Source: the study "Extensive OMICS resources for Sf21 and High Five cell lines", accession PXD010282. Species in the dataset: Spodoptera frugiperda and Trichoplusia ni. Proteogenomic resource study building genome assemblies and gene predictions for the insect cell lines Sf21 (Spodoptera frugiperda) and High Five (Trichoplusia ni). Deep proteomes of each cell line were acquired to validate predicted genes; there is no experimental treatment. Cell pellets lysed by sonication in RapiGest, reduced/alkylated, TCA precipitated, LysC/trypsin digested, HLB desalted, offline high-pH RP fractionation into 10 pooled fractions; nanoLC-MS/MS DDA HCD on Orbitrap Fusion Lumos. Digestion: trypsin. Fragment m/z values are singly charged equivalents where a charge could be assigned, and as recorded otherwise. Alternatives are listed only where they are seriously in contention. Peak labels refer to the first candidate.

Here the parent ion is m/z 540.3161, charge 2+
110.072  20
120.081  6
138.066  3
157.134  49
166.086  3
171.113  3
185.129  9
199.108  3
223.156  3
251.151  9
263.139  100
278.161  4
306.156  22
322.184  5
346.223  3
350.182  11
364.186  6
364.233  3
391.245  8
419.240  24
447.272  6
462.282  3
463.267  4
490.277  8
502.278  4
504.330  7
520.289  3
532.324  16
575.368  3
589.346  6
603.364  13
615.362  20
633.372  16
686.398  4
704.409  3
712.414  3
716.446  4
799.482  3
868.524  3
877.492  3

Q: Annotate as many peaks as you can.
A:
| m/z | ion |
|---|---|
| 166.086 | y1 +F |
| 263.139 | y2 +P |
| 364.186 | y3 +T |
| 185.129 | b2 +AL |
| 490.277 | b5 +PAH |
| 603.364 | b6 +L |
| 716.446 | b7 +L |
| 877.492 | y8-18 |
| 799.482 | b8-18 |
| 157.134 | a2 |
| 462.282 | a5 |
| 575.368 | a6 |
| 171.113 | int. TP-28 |
| 199.108 | int. TP |
| 223.156 | int. HL-28 |
| 251.151 | int. HL |
| 306.156 | int. PAH |
| 364.233 | int. HLL |
| 419.240 | int. LPAH |
| 532.324 | int. PAHLL |
| 633.372 | int. PAHLLT |
| 110.072 | Imm-H |
| 120.081 | Imm-F |

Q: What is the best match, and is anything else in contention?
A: ALPAHLLTPF
Estimated confidence: 0.95